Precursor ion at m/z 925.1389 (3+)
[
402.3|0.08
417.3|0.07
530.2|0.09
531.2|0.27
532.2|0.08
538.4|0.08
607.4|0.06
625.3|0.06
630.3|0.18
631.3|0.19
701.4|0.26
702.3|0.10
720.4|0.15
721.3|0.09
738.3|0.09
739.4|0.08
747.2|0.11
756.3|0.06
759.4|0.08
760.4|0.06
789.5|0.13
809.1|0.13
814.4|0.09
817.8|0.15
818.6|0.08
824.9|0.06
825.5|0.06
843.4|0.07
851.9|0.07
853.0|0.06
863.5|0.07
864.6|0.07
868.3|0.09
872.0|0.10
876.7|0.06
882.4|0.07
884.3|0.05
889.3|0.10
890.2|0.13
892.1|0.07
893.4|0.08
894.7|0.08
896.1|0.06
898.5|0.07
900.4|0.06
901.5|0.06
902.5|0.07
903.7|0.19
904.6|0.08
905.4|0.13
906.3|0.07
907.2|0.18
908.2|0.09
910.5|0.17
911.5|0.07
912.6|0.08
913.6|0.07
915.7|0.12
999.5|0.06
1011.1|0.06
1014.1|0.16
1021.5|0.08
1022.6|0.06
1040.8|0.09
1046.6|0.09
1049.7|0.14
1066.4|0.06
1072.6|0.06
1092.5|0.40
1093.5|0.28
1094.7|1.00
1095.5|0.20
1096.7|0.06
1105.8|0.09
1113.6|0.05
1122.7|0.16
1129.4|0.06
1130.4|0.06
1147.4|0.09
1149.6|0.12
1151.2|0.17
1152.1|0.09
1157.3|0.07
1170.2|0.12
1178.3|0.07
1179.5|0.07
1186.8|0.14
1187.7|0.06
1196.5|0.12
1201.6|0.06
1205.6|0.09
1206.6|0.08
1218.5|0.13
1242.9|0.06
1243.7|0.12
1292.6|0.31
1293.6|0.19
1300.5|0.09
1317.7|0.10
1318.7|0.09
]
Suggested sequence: FTDQALAYTNAPAFLQVYQTIQNR
Confidence in the match: confident
Mods: none | Chemical formula: C126H189N33O38 | Theoretical neutral mass: 2772.3871 Da | Explained intensity: 20% | Bonds covered: 12 of 23
What each peak is: 417.3 y3; 530.2 y4; 631.3 y5; 759.4 y6; 789.5 y13^2; 893.4 b8-NH3; 905.4 y7-NH3; 906.3 y7-NH3 13C; 910.5 b8; 911.5 b8 13C; 1014.1 y17^2; 1021.5 y8; 1022.6 y8 13C; 1049.7 y18^2; 1122.7 b20^2; 1149.6 y9; 1170.2 b21-H2O^2; 1196.5 b11; 1205.6 y21^2; 1300.5 b23^2

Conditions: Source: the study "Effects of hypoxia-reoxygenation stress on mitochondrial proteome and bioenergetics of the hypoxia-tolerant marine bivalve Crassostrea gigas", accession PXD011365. Biological source: Magallana gigas. Experimental condition: material: gill mitochondria; extract: phosphoprotein-enriched mitochondrial proteins. The digestion used trypsin. The fragment scans are low resolution (about ±0.5 m/z).